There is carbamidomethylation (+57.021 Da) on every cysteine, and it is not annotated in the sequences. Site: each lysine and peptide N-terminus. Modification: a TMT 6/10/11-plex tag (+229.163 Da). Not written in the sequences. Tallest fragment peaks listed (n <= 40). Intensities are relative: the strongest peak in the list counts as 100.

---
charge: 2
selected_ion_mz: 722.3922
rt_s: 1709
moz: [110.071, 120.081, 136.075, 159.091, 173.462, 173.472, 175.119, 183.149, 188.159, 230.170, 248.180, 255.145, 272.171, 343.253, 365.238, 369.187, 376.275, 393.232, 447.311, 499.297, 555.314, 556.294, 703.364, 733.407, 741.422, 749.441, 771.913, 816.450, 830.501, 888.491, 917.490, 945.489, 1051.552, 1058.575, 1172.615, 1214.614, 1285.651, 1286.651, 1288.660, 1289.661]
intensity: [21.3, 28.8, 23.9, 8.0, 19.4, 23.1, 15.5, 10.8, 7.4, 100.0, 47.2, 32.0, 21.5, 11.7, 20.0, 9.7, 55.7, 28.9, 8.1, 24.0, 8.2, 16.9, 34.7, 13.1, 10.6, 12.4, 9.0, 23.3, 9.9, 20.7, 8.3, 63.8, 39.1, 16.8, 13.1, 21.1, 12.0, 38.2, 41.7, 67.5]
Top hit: YYFIEINPR
Probability correct: 99%
Explained intensity: 55%
Bonds covered: 8 of 8
From protein: Pyruvate carboxylase (CTHT_0073000, G0SHQ5)
Residues: 323-331
Organism: Chaetomium thermophilum
Residues whose order the peaks leave open: none
Marked peaks:
120.081,immonium F
136.075,immonium Y
175.119,y1
230.170,cleaved tag
255.145,y2-NH3
272.171,y2
365.238,a1
369.187,y3-NH3
393.232,b1
499.297,y4
556.294,b2
703.364,b3
741.422,y6
816.450,b4
888.491,y7
917.490,a5
945.489,b5
1051.552,y8
1058.575,b6
1172.615,b7

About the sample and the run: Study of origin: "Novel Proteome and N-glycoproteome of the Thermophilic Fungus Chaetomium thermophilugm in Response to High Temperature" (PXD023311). Sample origin: Thermochaetoides thermophila. Sample conditions: strain: CGMCC 3.17990; material: mycelium; medium: CCM medium; time: 3 days growth; temperature: 30, 50 and 55 °C mixed in one TMT set; fraction: 16. Protein cleavage by trypsin. Instrument = Q Exactive Plus; fragmentation = HCD.